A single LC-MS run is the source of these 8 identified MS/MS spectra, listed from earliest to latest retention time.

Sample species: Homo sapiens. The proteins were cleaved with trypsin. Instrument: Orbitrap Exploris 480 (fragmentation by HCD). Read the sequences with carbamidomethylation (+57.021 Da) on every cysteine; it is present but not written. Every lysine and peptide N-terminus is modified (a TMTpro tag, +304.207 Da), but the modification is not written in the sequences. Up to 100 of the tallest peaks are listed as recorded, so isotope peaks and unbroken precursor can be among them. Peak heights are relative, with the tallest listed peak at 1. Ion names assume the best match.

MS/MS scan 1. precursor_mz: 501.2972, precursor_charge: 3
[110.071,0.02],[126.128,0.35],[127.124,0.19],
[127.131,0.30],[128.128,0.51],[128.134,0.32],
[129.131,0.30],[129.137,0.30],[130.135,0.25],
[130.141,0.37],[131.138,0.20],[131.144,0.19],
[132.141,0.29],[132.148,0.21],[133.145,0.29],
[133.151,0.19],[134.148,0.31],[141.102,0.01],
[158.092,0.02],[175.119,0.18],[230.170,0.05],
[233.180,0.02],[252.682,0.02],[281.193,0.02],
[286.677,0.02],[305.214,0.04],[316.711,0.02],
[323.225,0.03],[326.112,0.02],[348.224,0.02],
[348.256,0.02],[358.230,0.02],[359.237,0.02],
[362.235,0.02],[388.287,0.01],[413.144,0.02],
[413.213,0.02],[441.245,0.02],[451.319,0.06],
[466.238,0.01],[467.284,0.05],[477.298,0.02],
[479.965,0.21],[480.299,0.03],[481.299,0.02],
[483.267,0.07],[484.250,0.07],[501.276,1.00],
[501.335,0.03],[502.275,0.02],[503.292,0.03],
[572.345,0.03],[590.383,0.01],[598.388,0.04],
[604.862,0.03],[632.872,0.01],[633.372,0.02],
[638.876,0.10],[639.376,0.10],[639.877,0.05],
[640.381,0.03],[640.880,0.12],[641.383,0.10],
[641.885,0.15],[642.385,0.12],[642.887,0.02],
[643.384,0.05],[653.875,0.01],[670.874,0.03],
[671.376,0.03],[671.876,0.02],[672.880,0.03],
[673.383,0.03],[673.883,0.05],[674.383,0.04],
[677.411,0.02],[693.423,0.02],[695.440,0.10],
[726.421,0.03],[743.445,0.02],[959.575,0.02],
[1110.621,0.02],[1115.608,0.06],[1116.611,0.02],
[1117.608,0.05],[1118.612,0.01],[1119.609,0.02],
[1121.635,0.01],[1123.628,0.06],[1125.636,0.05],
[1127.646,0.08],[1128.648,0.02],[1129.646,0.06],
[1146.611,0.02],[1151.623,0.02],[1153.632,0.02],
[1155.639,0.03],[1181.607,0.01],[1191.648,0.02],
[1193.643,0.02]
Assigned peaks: tag reporter (126.128), tag reporter (127.124), tag reporter (127.131), tag reporter (128.128), tag reporter (128.134), tag reporter (129.131), tag reporter (129.137), tag reporter (130.135), tag reporter (130.141), tag reporter (131.138), tag reporter (131.144), tag reporter (132.141), tag reporter (132.148), tag reporter (133.145), tag reporter (133.151), tag reporter (134.148), b2-NH3^2+ (286.677), cleaved tag (305.214), y3^2+ (348.224), y1 (451.319), p-CH4SO^3+ (479.965), p-CH4SO^3+ 13C (480.299), b2-NH3 (572.345), y2 (598.388), y3 (695.440), b4-CH4SO (743.445)
Possible peptides:
1. RQAM[Oxidation]PFK, 90%
Formula: C55[13C]14H114N14[15N]4O16S
Calculated mass: 1500.8732 Da
Protein's organism: Homo sapiens

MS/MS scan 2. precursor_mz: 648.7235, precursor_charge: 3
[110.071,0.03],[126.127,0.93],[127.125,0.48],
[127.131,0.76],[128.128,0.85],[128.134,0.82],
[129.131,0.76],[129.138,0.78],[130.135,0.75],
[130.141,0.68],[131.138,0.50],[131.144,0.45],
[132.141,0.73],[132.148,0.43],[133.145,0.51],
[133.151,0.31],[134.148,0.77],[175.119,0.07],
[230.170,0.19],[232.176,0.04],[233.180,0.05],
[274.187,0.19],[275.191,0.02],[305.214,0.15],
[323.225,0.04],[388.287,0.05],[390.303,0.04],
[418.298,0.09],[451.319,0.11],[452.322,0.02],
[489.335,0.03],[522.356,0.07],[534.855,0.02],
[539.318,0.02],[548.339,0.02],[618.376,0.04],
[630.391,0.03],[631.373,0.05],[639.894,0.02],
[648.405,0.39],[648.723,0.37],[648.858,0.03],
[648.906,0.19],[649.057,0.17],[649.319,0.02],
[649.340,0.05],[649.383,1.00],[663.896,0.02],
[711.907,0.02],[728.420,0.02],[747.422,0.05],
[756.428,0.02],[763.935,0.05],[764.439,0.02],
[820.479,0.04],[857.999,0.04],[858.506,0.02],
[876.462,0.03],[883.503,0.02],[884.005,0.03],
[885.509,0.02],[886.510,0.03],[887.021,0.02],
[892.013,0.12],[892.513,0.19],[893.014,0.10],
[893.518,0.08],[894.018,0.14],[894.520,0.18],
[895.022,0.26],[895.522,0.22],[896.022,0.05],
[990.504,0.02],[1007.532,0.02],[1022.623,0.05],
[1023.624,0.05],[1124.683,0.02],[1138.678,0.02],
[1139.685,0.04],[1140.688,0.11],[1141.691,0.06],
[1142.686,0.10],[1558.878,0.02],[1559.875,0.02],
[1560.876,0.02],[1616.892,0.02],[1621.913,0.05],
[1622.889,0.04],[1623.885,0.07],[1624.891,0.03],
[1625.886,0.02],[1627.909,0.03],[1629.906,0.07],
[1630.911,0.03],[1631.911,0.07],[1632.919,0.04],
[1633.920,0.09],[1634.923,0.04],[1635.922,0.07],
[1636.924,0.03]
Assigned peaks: tag reporter (126.127), tag reporter (127.125), tag reporter (127.131), tag reporter (128.128), tag reporter (128.134), tag reporter (129.131), tag reporter (129.138), tag reporter (130.135), tag reporter (130.141), tag reporter (131.138), tag reporter (131.144), tag reporter (132.141), tag reporter (132.148), tag reporter (133.145), tag reporter (133.151), tag reporter (134.148), cleaved tag (305.214), a1 (390.303), b1 (418.298), y1 (451.319), y1 13C (452.322), b2 (489.335), y2 (522.356), y4^2+ (534.855), b3 (618.376), p^3+ (648.723), p^3+ 13C (649.057), y6^2+ (663.896), b7^2+ (711.907), y7^2+ (728.420), b4 (747.422), y8^2+ (763.935), y8^2+ 13C (764.439), b5 (876.462), b6 (990.504)
Possible peptides:
1. LAEEENKAK, 99%
Formula: C67[13C]21H149N15[15N]6O26
Calculated mass: 1943.1509 Da
Protein's organism: Homo sapiens

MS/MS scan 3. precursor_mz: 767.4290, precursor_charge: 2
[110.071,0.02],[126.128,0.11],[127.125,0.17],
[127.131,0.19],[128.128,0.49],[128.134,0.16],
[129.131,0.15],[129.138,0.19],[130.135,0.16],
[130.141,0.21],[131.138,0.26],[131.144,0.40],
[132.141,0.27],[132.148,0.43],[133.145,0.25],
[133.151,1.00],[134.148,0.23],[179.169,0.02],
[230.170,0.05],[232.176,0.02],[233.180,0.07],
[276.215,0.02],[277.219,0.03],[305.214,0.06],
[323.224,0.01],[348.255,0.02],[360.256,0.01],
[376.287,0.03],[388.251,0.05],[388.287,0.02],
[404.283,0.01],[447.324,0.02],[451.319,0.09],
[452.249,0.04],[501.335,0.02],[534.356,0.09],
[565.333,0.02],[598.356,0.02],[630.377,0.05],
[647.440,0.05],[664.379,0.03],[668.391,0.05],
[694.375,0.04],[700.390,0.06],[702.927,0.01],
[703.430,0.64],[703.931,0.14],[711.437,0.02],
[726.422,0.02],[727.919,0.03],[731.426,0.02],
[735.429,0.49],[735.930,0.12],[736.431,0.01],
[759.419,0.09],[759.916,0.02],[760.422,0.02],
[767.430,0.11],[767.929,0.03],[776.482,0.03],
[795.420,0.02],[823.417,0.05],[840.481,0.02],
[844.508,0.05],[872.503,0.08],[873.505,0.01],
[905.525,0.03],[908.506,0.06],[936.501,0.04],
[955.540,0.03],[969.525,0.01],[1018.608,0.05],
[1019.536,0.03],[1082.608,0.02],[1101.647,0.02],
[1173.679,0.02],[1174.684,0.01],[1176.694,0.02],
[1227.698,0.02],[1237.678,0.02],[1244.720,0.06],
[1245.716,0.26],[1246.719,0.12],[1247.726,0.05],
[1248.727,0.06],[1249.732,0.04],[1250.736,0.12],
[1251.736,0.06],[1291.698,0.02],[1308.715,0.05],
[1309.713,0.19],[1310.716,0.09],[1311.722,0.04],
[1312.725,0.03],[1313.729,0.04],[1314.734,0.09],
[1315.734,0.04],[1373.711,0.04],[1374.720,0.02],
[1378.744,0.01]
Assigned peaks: tag reporter (126.128), tag reporter (127.125), tag reporter (127.131), tag reporter (128.128), tag reporter (128.134), tag reporter (129.131), tag reporter (129.138), tag reporter (130.135), tag reporter (130.141), tag reporter (131.138), tag reporter (131.144), tag reporter (132.141), tag reporter (132.148), tag reporter (133.145), tag reporter (133.151), tag reporter (134.148), cleaved tag (305.214), y1 (451.319), b1 (452.249), b2-CH4SO (501.335), y2-CH4SO (534.356), b2 (565.333), y2 (598.356), b3-CH4SO (630.377), y3-CH4SO (647.440), b3 (694.375), y3 (711.437), p-CH4SO^2+ (735.429), p-CH4SO^2+ 13C (735.930), p-CH4SO^2+ 13C2 (736.431), b4-CH4SO (759.419), b4-CH4SO 13C (760.422), p^2+ (767.430), p^2+ 13C (767.929), y4-CH4SO (776.482), a4 (795.420), b4 (823.417), y4 (840.481), b5-CH4SO (872.503), b5-CH4SO 13C (873.505), y5-CH4SO (905.525), a5 (908.506), b5 (936.501), y5 (969.525), y6-CH4SO (1018.608), b6-CH4SO (1019.536), y6 (1082.608)
Possible peptides:
1. M[Oxidation]LEEIM[Oxidation]K, 90%
Formula: C54[13C]14H118N10[15N]4O20S2
Calculated mass: 1532.8439 Da
Protein's organism: Homo sapiens

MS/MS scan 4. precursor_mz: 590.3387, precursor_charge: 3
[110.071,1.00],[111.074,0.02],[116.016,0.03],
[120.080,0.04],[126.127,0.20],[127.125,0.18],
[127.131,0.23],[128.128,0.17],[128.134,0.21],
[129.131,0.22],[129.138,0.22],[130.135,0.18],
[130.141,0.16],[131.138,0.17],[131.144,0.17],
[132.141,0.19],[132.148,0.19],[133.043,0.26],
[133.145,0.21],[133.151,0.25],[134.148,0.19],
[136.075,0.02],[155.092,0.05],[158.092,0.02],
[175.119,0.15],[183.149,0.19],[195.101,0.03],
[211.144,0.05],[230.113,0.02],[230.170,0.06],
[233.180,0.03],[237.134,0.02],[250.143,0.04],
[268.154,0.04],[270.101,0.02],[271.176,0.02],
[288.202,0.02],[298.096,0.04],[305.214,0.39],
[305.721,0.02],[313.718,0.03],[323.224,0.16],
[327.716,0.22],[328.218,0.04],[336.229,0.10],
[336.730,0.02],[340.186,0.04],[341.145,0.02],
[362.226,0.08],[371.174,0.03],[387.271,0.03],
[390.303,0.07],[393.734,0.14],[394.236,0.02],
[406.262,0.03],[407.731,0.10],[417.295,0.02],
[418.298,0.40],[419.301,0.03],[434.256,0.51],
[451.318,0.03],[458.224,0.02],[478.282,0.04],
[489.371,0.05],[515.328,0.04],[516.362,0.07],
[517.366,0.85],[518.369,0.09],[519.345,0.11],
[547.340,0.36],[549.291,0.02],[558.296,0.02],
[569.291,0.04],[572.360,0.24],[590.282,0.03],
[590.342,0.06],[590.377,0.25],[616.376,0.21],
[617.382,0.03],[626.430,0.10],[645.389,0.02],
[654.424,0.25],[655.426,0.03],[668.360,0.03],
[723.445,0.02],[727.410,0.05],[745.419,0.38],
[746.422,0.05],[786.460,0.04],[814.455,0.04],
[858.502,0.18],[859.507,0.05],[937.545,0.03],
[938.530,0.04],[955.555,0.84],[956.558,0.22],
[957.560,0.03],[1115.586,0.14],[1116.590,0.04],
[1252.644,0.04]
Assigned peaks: H immonium (110.071), H immonium 13C (111.074), tag reporter (126.127), tag reporter (127.125), tag reporter (127.131), tag reporter (128.128), tag reporter (128.134), tag reporter (129.131), tag reporter (129.138), tag reporter (130.135), tag reporter (130.141), tag reporter (131.138), tag reporter (131.144), tag reporter (132.141), tag reporter (132.148), C(cam) immonium (133.043), tag reporter (133.145), tag reporter (133.151), tag reporter (134.148), y1-NH3 (158.092), y1 (175.119), internal-PI-CO (183.149), internal-PI (211.144), internal-TQ (230.113), internal-VH (237.134), internal-HC-CO (270.101), y2-NH3 (271.176), y2 (288.202), internal-HC (298.096), cleaved tag (305.214), b3^2+ (327.716), b3^2+ 13C (328.218), internal-PIE (340.186), internal-CPI (371.174), y3 (387.271), a1 (390.303), b4^2+ (407.731), b1 (418.298), b1 13C (419.301), internal-ETQV (458.224), y8^2+ (478.282), a2 (489.371), y4 (515.328), b2 (517.366), b2 13C (518.369), y9-H2O^2+ (549.291), y9^2+ (558.296), internal-PIETQ (569.291), p^3+ (590.342), y5 (616.376), y5 13C (617.382), a3 (626.430), b3 (654.424), b3 13C (655.426), internal-PIETQV (668.360), y6-H2O (727.410), y6 (745.419), y6 13C (746.422), a4 (786.460), b4 (814.455), y7 (858.502), y7 13C (859.507), y8-H2O (937.545), y8-NH3 (938.530), y8 (955.555), y8 13C (956.558), y8 13C2 (957.560), y9 (1115.586), y9 13C (1116.590), y10 (1252.644)
Possible peptides:
1. LVHCPIETQVLR, 99%
Formula: C72[13C]7H134N20[15N]2O21S
Calculated mass: 1767.9990 Da
Protein's organism: Homo sapiens

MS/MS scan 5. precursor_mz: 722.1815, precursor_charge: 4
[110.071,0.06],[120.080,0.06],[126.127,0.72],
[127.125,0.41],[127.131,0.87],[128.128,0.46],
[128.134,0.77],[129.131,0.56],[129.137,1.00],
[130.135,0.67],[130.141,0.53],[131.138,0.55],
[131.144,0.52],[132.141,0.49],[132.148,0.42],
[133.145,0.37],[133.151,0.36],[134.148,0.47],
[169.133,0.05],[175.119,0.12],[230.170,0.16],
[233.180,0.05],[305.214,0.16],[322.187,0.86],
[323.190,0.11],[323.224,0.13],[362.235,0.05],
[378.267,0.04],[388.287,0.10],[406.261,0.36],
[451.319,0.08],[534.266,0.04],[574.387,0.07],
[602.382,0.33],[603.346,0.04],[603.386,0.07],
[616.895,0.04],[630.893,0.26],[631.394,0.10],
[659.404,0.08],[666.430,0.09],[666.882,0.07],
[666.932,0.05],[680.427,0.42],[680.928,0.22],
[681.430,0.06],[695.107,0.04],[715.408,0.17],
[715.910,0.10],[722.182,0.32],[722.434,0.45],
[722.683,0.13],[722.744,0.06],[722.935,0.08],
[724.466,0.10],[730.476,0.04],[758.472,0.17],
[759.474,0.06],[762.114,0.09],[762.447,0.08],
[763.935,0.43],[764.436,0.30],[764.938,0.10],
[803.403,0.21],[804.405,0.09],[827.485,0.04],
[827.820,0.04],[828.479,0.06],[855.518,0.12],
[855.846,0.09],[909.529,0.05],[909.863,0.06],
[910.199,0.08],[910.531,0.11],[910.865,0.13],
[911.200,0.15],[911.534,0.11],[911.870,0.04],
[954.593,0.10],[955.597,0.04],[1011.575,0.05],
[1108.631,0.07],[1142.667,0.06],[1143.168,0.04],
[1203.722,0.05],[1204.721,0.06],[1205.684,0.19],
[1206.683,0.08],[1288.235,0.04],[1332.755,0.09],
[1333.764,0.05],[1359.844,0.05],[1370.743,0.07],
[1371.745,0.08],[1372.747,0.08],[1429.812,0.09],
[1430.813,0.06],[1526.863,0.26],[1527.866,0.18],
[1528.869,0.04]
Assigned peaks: F immonium (120.080), tag reporter (126.127), tag reporter (127.125), tag reporter (127.131), tag reporter (128.128), tag reporter (128.134), tag reporter (129.131), tag reporter (129.137), tag reporter (130.135), tag reporter (130.141), tag reporter (131.138), tag reporter (131.144), tag reporter (132.141), tag reporter (132.148), tag reporter (133.145), tag reporter (133.151), tag reporter (134.148), y1 (175.119), cleaved tag (305.214), y2 (322.187), y2 13C (323.190), a1 (378.267), b1 (406.261), y4 (534.266), a3 (574.387), b3 (602.382), b3 13C (603.386), b6^2+ (630.893), b6^2+ 13C (631.394), internal-PEK (659.404), y9^2+ (666.882), b7^2+ (680.427), b7^2+ 13C (680.928), b7^2+ 13C2 (681.430), b11^3+ (695.107), y10^2+ (715.408), y10^2+ 13C (715.910), p^4+ (722.182), p^4+ 13C (722.434), p^4+ 13C2 (722.683), p^4+ 13C3 (722.935), internal-PPPK (724.466), internal-VPEK (758.472), internal-VPEK 13C (759.474), y15^3+ (762.114), y15^3+ 13C (762.447), y11^2+ (763.935), y11^2+ 13C (764.436), y11^2+ 13C2 (764.938), y7 (803.403), y7 13C (804.405), y17^3+ (827.485), y17^3+ 13C (827.820), b5 (828.479), b16^3+ (855.518), b16^3+ 13C (855.846), internal-PVPEKV (954.593), internal-PVPEKV 13C (955.597), y15^2+ (1142.667), y15^2+ 13C (1143.168), y9 (1332.755), y9 13C (1333.764), b7 (1359.844), y10 (1429.812), y10 13C (1430.813), y11 (1526.863), y11 13C (1527.866), y11 13C2 (1528.869)
Possible peptides:
1. TPVPEKVPPPKPATPDFR, 99%
Formula: C116[13C]21H220N26[15N]6O34
Calculated mass: 2884.6996 Da
Protein's organism: Homo sapiens

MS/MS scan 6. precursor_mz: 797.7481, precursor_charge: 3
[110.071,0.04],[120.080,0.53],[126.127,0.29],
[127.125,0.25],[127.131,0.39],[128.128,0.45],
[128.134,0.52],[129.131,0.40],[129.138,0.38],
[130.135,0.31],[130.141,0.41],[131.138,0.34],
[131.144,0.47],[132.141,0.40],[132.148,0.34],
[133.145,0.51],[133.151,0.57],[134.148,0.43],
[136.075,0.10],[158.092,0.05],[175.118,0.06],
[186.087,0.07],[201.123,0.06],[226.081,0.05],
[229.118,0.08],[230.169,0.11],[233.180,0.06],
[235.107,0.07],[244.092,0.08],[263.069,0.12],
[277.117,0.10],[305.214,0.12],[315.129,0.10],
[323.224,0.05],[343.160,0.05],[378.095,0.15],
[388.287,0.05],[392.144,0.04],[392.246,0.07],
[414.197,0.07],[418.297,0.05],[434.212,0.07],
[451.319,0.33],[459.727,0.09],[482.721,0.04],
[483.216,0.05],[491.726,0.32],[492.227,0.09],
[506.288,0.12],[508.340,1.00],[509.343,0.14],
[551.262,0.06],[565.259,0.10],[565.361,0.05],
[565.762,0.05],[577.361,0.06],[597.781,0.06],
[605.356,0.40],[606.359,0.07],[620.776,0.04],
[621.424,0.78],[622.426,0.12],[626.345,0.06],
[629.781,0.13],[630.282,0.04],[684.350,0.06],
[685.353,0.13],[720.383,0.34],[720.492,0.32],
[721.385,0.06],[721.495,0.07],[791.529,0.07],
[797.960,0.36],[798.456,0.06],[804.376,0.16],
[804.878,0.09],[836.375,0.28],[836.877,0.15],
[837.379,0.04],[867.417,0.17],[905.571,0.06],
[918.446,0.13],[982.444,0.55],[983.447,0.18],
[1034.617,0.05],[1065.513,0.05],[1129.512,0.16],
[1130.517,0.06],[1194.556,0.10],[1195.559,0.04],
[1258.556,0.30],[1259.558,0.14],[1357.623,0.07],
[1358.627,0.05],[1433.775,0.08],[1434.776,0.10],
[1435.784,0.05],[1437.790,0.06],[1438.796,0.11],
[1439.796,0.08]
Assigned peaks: F immonium (120.080), tag reporter (126.127), tag reporter (127.125), tag reporter (127.131), tag reporter (128.128), tag reporter (128.134), tag reporter (129.131), tag reporter (129.138), tag reporter (130.135), tag reporter (130.141), tag reporter (131.138), tag reporter (131.144), tag reporter (132.141), tag reporter (132.148), tag reporter (133.145), tag reporter (133.151), tag reporter (134.148), internal-NA-CO (158.092), internal-NA (186.087), internal-EV-CO (201.123), internal-EN-H2O (226.081), internal-EV (229.118), internal-EN (244.092), internal-DM[Oxidation] (263.069), internal-FE (277.117), cleaved tag (305.214), internal-ENA (315.129), internal-VEN (343.160), internal-DM[Oxidation]D (378.095), internal-DFE (392.144), b1 (392.246), internal-VENA (414.197), y1 (451.319), b2 (506.288), y2 (508.340), y2 13C (509.343), a3 (577.361), b3 (605.356), b3 13C (606.359), y3 (621.424), y3 13C (622.426), b4 (720.383), y4 (720.492), b4 13C (721.385), y4 13C (721.495), y5 (791.529), b5 (867.417), y6 (905.571), b6-CH4SO (918.446), b6 (982.444), b6 13C (983.447), y7 (1034.617), b7-CH4SO (1065.513), b7 (1129.512), b7 13C (1130.517), b8-CH4SO (1194.556), b8-CH4SO 13C (1195.559), b8 (1258.556), b8 13C (1259.558), b9 (1357.623), b9 13C (1358.627)
Possible peptides:
1. SNVDM[Oxidation]DFEVENAVLGK, 99%
Formula: C91[13C]14H169N21[15N]4O35S
Calculated mass: 2390.2285 Da
Protein's organism: Homo sapiens

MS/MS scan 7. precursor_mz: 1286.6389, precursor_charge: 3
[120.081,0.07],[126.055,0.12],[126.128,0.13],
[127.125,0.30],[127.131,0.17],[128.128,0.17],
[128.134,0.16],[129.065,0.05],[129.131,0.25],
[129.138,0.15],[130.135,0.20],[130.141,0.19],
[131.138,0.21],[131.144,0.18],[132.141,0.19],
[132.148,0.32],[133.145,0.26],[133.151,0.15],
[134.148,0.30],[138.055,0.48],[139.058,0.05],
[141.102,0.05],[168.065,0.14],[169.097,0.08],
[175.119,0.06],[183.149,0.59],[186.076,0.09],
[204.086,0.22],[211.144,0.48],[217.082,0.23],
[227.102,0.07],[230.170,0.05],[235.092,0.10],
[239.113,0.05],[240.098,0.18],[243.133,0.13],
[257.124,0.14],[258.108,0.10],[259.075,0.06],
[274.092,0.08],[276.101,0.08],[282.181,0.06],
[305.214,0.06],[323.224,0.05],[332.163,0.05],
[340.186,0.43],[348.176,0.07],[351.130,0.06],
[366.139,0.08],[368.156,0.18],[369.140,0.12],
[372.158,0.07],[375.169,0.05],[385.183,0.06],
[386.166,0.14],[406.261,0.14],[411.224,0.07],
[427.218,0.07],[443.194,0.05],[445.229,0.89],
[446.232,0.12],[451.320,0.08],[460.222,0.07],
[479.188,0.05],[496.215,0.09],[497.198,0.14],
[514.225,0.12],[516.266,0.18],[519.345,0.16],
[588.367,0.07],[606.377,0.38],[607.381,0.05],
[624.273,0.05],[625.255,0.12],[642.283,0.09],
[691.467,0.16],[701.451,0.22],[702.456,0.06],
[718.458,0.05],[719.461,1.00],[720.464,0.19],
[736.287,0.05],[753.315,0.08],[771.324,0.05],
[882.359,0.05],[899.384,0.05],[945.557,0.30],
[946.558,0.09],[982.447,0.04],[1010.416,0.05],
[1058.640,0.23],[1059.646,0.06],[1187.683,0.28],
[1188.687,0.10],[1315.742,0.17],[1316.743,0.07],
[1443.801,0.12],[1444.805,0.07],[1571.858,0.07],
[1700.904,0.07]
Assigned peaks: tag reporter (126.128), tag reporter (127.125), tag reporter (127.131), tag reporter (128.128), tag reporter (128.134), tag reporter (129.131), tag reporter (129.138), tag reporter (130.135), tag reporter (130.141), tag reporter (131.138), tag reporter (131.144), tag reporter (132.141), tag reporter (132.148), tag reporter (133.145), tag reporter (133.151), tag reporter (134.148), internal-AP-CO (141.102), internal-AP (169.097), internal-LP-CO (183.149), internal-LP (211.144), y2-H2O (217.082), internal-PE (227.102), y2 (235.092), internal-EQ-H2O (240.098), internal-EL (243.133), internal-QQ (257.124), internal-EQ (258.108), internal-QM[Oxidation] (276.101), internal-LAP (282.181), cleaved tag (305.214), internal-M[Oxidation]LA (332.163), internal-LPE (340.186), y3 (348.176), internal-EQQ-H2O (368.156), internal-VQM[Oxidation] (375.169), internal-QQQ (385.183), internal-EQQ (386.166), b1 (406.261), internal-APLE (411.224), y4-H2O (427.218), y4 (445.229), y4 13C (446.232), internal-QM[Oxidation]LA (460.222), internal-EQQQ (514.225), y5 (516.266), b2 (519.345), b3-H2O (588.367), b3 (606.377), b3 13C (607.381), a4 (691.467), b4-H2O (701.451), b4-H2O 13C (702.456), b4 (719.461), b4 13C (720.464), b6 (945.557), b6 13C (946.558), b7 (1058.640), b7 13C (1059.646), b8 (1187.683), b8 13C (1188.687), b9 (1315.742), b9 13C (1316.743), b10 (1443.801), b10 13C (1444.805), b11 (1571.858), b12 (1700.904)
Possible peptides:
1. TLSLPELEQQQEQQQEQQQEQVQM[Oxidation]LAPLES, 99%
Formula: C156[13C]7H266N42[15N]2O61S
Calculated mass: 3856.8961 Da
Protein's organism: Homo sapiens

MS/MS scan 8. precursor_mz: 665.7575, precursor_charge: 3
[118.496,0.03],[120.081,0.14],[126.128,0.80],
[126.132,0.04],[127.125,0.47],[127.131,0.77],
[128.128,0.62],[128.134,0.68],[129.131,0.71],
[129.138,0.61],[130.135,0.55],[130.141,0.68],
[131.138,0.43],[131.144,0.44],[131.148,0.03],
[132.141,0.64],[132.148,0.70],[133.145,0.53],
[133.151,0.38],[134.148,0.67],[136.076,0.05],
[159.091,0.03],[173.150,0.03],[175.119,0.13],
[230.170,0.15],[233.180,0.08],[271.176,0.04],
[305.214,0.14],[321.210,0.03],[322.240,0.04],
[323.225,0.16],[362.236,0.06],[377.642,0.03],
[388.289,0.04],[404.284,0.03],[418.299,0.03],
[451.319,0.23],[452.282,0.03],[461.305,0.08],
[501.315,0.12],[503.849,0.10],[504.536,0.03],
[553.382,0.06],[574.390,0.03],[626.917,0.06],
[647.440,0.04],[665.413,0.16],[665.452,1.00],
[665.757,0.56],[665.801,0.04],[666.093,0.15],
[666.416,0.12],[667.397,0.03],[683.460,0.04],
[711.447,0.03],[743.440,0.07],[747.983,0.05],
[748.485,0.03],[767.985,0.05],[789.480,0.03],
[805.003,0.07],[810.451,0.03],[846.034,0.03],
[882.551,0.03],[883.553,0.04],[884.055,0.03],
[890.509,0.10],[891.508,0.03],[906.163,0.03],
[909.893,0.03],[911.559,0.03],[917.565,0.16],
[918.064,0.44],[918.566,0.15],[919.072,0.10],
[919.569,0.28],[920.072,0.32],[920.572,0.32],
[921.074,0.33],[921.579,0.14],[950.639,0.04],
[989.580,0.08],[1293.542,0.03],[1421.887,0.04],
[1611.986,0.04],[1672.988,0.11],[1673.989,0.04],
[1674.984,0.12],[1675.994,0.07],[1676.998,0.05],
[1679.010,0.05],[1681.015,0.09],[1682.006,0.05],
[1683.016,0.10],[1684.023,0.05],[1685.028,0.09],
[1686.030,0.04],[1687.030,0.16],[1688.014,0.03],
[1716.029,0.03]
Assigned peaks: F immonium (120.081), tag reporter (126.128), tag reporter (126.132), tag reporter (127.125), tag reporter (127.131), tag reporter (128.128), tag reporter (128.134), tag reporter (129.131), tag reporter (129.138), tag reporter (130.135), tag reporter (130.141), tag reporter (131.138), tag reporter (131.144), tag reporter (131.148), tag reporter (132.141), tag reporter (132.148), tag reporter (133.145), tag reporter (133.151), tag reporter (134.148), y1 (175.119), y2-NH3 (271.176), cleaved tag (305.214), b1 (362.236), b2 (461.305), y4 (501.315), b4^2+ (503.849), b5^2+ (553.382), b3 (574.390), b6^2+ (626.917), p^3+ (665.757), p^3+ 13C (666.093), b7^2+ (683.460), y9^2+ (711.447), y6 (743.440), b8^2+ (747.983), b8^2+ 13C (748.485), y10^2+ (767.985), b9^2+ (805.003), y7 (890.509), y7 13C (891.508), y8 (989.580), y9 (1421.887)
Possible peptides:
1. GVLKVFLENVIR, 99%
Formula: C81[13C]14H161N19[15N]4O22
Calculated mass: 1994.2538 Da
Protein's organism: Homo sapiens